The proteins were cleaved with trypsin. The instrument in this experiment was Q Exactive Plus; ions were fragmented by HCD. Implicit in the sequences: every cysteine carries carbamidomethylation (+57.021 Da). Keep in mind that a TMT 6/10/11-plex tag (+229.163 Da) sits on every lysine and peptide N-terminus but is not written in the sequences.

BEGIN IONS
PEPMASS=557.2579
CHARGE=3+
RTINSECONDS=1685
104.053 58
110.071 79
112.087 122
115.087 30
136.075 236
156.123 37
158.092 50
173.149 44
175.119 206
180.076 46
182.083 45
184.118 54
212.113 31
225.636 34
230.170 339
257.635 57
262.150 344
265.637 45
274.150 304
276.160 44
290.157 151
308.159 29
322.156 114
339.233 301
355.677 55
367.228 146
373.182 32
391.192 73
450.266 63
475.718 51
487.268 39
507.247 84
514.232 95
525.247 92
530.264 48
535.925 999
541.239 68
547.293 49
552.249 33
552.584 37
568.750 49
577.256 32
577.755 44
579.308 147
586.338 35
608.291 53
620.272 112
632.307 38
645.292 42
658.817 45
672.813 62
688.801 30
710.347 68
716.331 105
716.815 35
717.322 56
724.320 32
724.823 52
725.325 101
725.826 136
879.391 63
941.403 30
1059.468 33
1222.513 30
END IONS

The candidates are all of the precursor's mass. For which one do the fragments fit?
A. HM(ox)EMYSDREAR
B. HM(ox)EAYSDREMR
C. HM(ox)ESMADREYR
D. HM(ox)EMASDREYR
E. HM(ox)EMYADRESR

E
Matching the b and y ions to the spectrum gives 6 for A, 6 for B, 6 for C, 6 for D and 10 for E.

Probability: 0.99
What each peak is:
175.119 y1
262.150 y2
391.192 y3
547.293 y4
274.150 y4++
514.232 y8++
367.228 b1
184.118 b1++
257.635 b2++
322.156 b3++
158.092 y1-NH3
373.182 y3-H2O
530.264 y4-NH3
265.637 y4-NH3++
645.292 y5-NH3
716.331 y6-NH3
879.391 y7-NH3
450.266 b2-CH4SO
579.308 b3-CH4SO
710.347 b4-CH4SO
1059.468 b7-CH4SO
339.233 a1
535.925 precursor-CH4SO+++
104.053 immonium M
110.071 immonium H
112.087 immonium R-NH3
136.075 immonium Y
230.170 cleaved tag